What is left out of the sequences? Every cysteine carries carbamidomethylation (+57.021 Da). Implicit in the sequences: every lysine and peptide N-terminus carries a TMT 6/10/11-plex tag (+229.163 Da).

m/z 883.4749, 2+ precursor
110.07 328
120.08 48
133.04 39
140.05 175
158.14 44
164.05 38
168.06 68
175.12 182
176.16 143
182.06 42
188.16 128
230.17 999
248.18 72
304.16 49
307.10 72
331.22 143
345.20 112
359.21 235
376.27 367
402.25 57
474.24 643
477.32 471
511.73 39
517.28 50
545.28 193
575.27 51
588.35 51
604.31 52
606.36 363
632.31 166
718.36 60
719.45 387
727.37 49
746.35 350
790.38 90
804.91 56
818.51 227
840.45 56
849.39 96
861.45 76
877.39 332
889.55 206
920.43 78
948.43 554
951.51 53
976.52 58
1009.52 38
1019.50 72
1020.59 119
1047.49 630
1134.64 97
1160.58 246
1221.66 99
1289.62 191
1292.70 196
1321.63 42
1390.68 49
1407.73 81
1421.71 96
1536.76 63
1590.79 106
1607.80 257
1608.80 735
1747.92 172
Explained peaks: 230.17 -> cleaved tag; 331.22 -> a1+; 359.21 -> b1+; 376.27 -> y1+; 474.24 -> b2+; 477.32 -> y2+; 517.28 -> a3+; 545.28 -> b3+; 588.35 -> y3-H2O+; 604.31 -> a4+; 606.36 -> y3+; 632.31 -> b4+; 718.36 -> a5+; 719.45 -> y4+; 746.35 -> b5+; 818.51 -> y5+; 849.39 -> a6+; 877.39 -> b6+; 889.55 -> y6+; 920.43 -> a7+; 948.43 -> b7+; 1019.50 -> a8+; 1020.59 -> y7+; 1047.49 -> b8+; 1134.64 -> y8+; 1160.58 -> b9+; 1221.66 -> y9+; 1289.62 -> b10+; 1292.70 -> y10+; 1390.68 -> b11+; 1407.73 -> y11+
Call: EDASNMAVIETK
Confidence: almost certain, 99%
Molecular formula: C69[13C]8H130N16[15N]2O26S; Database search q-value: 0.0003; Source protein: Alpha-macroglobulin receptor-binding domain-containing protein (NEMVEDRAFT_v1g11150, A7SSB9); Neutral mass: 1764.935 Da

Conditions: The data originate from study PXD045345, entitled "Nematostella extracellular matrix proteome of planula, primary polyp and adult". Organism of origin: Nematostella vectensis. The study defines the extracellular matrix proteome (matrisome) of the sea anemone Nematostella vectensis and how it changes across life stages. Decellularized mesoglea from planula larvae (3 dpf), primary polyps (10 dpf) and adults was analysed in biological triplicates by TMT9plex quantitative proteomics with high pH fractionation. Sample details: material: decellularized mesoglea (extracellular matrix). Digestion: trypsin. The mass spectrometer used for acquisition was Q Exactive.